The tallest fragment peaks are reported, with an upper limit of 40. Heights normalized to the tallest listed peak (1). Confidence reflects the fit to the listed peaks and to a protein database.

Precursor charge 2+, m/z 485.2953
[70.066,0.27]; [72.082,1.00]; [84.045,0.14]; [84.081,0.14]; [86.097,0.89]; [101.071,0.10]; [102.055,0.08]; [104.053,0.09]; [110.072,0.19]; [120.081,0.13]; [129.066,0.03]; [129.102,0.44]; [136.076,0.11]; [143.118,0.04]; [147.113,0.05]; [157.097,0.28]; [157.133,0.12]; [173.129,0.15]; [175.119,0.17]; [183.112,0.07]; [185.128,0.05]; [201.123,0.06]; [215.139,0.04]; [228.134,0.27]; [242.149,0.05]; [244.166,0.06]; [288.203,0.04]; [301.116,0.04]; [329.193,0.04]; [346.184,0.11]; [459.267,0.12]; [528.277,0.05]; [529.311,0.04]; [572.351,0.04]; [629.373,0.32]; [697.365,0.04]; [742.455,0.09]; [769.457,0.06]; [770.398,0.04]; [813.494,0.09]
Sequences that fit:
#1 GVALGLLGNR, high, 99%
Calculated mass: 968.5767 Da | Mass error: -0.7 ppm | Matched intensity: 66% | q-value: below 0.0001 | Taxon: Myxococcus xanthus
Fragment matches: Imm-V (72.082) | Imm-L/I (86.097) | a2 (129.102) | y6 (629.373) | b2 (157.097) | b3 (228.134) | y1 (175.119) | AL-CO internal (157.133) | y4 (459.267) | y3 (346.184) | y7 (742.455) | y8 (813.494) | AL internal (185.128) | ALG internal (242.149) | y5 (572.351)

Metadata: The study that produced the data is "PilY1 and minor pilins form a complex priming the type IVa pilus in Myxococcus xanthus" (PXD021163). In terms of species, the sample is from Myxococcus xanthus DK 1622. Experimental condition: strain: DK1622 derivative. Enzyme: trypsin. What were the spectra measured on? Q Exactive.